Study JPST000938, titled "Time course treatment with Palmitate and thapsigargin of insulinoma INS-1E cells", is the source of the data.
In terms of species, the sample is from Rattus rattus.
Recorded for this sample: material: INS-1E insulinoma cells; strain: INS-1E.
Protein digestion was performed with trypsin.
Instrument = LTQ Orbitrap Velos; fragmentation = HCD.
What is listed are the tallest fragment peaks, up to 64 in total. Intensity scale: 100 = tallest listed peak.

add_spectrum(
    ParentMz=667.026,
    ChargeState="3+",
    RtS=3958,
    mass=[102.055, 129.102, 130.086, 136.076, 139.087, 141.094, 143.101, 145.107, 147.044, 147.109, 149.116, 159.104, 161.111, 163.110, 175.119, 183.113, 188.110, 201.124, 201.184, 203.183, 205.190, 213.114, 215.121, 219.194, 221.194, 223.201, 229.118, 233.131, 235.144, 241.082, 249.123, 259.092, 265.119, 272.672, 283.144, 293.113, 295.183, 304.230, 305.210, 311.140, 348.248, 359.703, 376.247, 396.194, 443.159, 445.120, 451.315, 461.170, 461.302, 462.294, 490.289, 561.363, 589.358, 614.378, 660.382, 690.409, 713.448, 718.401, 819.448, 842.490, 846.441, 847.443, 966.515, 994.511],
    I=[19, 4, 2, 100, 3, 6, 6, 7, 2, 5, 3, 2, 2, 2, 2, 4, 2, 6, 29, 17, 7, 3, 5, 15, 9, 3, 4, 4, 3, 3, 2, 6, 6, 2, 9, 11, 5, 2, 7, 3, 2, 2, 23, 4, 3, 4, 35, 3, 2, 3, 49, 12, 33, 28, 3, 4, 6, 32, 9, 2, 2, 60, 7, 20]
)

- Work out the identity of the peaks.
  m/z 102.055: imm E
m/z 136.076: imm Y
m/z 201.124: VE-CO internal
m/z 229.118: VE internal
m/z 241.082: EE-H2O internal
m/z 259.092: EE internal
m/z 265.119: YE-CO internal
m/z 283.144: FY-CO internal
m/z 293.113: YE internal
m/z 305.210: whole tag
m/z 311.140: FY internal
m/z 376.247: b1
m/z 451.315: y1
m/z 462.294: a2
m/z 490.289: b2
m/z 561.363: a3
m/z 589.358: b3
m/z 614.378: y2
m/z 690.409: a4
m/z 713.448: y3
m/z 718.401: b4
m/z 819.448: a5
m/z 842.490: y4
m/z 847.443: b5
m/z 966.515: a6
m/z 994.511: b6

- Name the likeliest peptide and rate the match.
  1. [+304.2054]-ANVEEFYEVYK[+304.2054] (99%)